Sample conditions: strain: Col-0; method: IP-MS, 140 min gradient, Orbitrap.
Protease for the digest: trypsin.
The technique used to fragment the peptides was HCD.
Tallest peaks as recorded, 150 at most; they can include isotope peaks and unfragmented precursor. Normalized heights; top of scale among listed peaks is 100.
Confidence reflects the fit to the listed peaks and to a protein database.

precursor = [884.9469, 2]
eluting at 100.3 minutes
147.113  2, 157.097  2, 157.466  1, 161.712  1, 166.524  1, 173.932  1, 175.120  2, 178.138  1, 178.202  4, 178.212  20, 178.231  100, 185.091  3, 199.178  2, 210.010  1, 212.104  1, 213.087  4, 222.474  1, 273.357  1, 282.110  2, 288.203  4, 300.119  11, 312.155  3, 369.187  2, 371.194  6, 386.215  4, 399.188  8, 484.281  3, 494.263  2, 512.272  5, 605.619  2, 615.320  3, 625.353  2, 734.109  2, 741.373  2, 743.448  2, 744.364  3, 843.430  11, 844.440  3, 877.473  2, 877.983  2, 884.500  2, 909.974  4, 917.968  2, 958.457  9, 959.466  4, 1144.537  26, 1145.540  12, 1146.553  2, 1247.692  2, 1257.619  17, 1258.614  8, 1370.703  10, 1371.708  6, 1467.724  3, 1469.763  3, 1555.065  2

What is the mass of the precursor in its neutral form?
By the relation M = (m/z − 1.00728) × 2, M is 1767.879 Da.

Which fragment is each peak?
157.097 is a2 | 175.120 is y1 | 185.091 is b2 | 212.104 is int PN | 213.087 is int PD | 282.110 is b3-H2O | 300.119 is b3 | 312.155 is int PDV | 369.187 is y3-NH3 | 371.194 is a4 | 386.215 is y3 | 399.188 is b4 | 494.263 is b5-H2O | 512.272 is b5 | 615.320 is y5 | 625.353 is b6 | 744.364 is y6 | 843.430 is y7 | 844.440 is y7 13C | 958.457 is y8 | 959.466 is y8 13C | 1144.537 is y9 | 1145.540 is y9 13C | 1146.553 is y9 13C2 | 1257.619 is y10 | 1258.614 is y10 13C | 1370.703 is y11 | 1371.708 is y11 13C | 1469.763 is y12

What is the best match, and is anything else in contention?
SPDVLIWDVETQPNR, probability 99%

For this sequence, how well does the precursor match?
Expected m/z 884.9469; deviation 0.0 ppm.

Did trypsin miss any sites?
No, none.

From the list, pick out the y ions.
y1, y3, y5, y6, y7, y8, y9, y10, y11 and y12.

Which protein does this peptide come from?
WD-40 repeat-containing protein MSI4 (MSI4, O22607), residues 186 to 200.